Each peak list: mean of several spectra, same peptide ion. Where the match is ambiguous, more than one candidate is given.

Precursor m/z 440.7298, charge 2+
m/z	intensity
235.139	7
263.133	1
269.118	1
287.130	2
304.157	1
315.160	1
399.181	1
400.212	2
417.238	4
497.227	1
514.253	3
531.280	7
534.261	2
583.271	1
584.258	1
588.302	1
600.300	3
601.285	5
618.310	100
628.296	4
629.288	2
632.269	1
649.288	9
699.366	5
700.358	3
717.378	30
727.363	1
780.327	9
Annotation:
y2 304.157
y3 417.238
y4 531.280
y5 618.310
y6 717.378
b2 263.133
y2-NH3 287.130
y3-NH3 400.212
y4-NH3 514.253
y5-H2O 600.300
y5-NH3 601.285
y6-H2O 699.366
y6-NH3 700.358
a2 235.139
SNL internal 315.160
Top candidate: YVSNLER
Match confidence: near certain, 99%
Explained intensity: 83%
Bond coverage: 5 of 6
Residues the ladder does not order: E6-R7

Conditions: The sample is from Zea mays. Ions fragmented via CID.